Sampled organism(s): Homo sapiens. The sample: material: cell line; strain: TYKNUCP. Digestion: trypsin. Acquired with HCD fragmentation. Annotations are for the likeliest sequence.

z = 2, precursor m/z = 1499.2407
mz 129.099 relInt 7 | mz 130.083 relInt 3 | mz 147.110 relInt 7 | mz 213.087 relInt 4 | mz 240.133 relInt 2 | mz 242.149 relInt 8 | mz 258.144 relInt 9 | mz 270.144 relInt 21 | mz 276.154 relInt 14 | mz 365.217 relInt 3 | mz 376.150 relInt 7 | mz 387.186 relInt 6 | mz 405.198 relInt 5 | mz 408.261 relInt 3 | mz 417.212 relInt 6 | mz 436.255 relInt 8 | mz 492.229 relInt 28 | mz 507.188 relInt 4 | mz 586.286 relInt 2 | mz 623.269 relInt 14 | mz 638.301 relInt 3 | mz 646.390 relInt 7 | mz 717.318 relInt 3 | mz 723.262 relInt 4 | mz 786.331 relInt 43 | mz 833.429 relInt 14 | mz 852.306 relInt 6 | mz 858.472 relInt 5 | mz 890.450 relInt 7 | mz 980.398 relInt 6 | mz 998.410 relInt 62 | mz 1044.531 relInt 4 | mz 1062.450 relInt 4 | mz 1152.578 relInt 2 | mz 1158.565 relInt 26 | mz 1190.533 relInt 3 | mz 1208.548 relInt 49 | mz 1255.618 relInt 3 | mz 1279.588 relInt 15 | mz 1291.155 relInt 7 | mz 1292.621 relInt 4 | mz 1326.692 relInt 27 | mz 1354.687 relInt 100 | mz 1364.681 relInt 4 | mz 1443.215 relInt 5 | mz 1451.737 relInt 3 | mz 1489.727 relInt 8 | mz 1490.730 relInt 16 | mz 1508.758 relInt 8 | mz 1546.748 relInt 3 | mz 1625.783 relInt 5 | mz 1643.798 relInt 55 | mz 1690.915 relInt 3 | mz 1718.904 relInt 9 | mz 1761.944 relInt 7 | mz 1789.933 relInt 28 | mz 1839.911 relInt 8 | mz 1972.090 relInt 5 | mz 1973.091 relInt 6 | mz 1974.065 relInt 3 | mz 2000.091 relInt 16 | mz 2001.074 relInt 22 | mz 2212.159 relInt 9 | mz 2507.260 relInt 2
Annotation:
1354.687: b13+
998.410: y8+
1643.798: y15+
1208.548: y10+
786.331: y6+
1789.933: b18+
492.229: y4+
1326.692: a13+
1158.565: b11+
270.144: b3+
1490.730: precursor-NH3++
1279.588: y11+
276.154: y2+
833.429: b7+
623.269: y5+
258.144: y2-H2O+
1718.904: b17+
2212.159: b22+
242.149: a3+
1508.758: b15+
1839.911: y17+
436.255: internal PGPLA
1489.727: y13+
890.450: b8+
376.150: internal PDY
1761.944: a18+
387.186: y3-H2O+
417.212: b4+
980.398: y8-H2O+
405.198: y3+
1625.783: y15-H2O+
723.262: internal PDYMSE
507.188: internal PDYM
213.087: internal PD
1044.531: b10+
1364.681: y25++
365.217: internal PGPL
1451.737: b14+
1190.533: y10-H2O+
1546.748: y14+
1255.618: b12+
1152.578: y22-NH3++
586.286: internal PLPDY
ID: (ac)-AGVFPYRGPGNPVPGPLAPLPDYMSEEK
Est. probability: 0.99
PTMs: acetylation on the N-terminus
Calculated monoisotopic mass: 2996.4742 Da
Error: -2.5 ppm
Protein match: Pre-mRNA-processing-splicing factor 8 (PRPF8, Q6P2Q9)
Observed mass: 2996.467 Da
Residues the ladder does not order: A1-V3, P5-R7, P9-G10, P16-L17, P19-L20, P21-D22, E27-K28